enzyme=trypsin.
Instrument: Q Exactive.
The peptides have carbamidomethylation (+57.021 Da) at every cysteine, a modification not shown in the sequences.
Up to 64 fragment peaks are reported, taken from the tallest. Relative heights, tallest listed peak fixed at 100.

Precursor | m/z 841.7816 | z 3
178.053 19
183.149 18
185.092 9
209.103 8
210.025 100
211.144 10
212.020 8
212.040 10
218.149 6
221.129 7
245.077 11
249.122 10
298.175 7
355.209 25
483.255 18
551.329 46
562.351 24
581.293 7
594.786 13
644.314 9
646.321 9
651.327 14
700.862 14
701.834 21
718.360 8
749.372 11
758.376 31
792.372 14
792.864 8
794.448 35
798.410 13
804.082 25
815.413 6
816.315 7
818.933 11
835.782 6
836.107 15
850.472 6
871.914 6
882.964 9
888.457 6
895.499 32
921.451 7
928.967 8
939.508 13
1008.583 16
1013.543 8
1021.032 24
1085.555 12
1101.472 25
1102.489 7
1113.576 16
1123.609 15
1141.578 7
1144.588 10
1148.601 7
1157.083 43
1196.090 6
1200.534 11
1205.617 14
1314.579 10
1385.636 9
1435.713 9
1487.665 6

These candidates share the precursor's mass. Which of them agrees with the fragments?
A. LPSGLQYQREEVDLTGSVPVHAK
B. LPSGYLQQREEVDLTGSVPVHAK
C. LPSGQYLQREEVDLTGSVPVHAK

C = LPSGQYLQREEVDLTGSVPVHAK. Matches (b and y ions) = 17 for A, 17 for B and 21 for C.

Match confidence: high, 99%
Annotation: {"y2": 218.149, "y3": 355.209, "y5": 551.329, "y8": 794.448, "y9": 895.499, "y10": 1008.583, "y11": 1123.609, "y15²⁺": 818.933, "y16²⁺": 882.964, "y17²⁺": 939.508, "y18²⁺": 1021.032, "y20²⁺": 1113.576, "y21²⁺": 1157.083, "y22²⁺": 1205.617, "y22³⁺": 804.082, "b2": 211.144, "b3": 298.175, "b5": 483.255, "b6": 646.321, "b11²⁺": 651.327, "b12²⁺": 700.862, "b13²⁺": 758.376, "b13-H2O²⁺": 749.372, "b21-H2O²⁺": 1144.588, "a2": 183.149, "precursor-NH3³⁺": 836.107, "int PS": 185.092, "int HA": 209.103}